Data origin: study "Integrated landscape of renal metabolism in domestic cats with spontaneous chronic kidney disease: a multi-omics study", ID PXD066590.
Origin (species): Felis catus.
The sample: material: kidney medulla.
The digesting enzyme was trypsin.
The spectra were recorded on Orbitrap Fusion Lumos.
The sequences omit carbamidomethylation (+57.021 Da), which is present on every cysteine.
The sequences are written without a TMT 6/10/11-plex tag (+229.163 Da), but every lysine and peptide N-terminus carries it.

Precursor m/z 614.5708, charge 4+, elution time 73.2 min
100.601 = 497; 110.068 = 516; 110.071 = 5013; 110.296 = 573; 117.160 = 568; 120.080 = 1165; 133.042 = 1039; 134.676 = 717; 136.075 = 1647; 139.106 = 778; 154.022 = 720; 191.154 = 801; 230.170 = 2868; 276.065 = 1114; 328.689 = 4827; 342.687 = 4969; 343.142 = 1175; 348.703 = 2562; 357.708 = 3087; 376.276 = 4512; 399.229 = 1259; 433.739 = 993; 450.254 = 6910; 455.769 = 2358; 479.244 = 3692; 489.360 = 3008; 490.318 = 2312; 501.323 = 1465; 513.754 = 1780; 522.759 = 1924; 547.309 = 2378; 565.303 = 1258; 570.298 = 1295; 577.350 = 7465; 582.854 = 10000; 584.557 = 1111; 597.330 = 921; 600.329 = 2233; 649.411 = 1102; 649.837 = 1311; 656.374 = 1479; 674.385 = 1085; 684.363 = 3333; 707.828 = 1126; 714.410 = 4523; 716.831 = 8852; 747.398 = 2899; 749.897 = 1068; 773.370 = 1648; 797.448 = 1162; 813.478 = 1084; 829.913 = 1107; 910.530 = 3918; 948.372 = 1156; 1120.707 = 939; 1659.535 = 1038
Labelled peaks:
716.831 b10++
577.350 y3
450.254 b2
110.071 imm H
342.687 b4++
714.410 y4
376.276 y1
910.530 y6
479.244 b6++
684.363 b4
357.708 y4++
230.170 intact tag
348.703 y4-H2O++
547.309 b3
455.769 y6++
490.318 y2
522.759 b7++
513.754 b7-H2O++
773.370 b11++
136.075 imm Y
656.374 a4
649.837 y9++
570.298 b8-H2O++
399.229 b5++
797.448 b5
707.828 b10-H2O++
276.065 internal CD
829.913 y12++
813.478 y5
749.897 y11++
133.042 imm C(cam)
Interpretation: GYPHLCSICDLPVHSNK [secure, 99%]
Mods: only the fixed ones | Molecular formula: C102[13C]8H173N27[15N]2O30S2 | Monoisotopic mass: 2454.2554 Da | Mass error: -0.5 ppm | Share of listed intensity explained: 68% | Backbone bonds with an ion: 14 of 16 | Precursor neutral mass: 2454.254 Da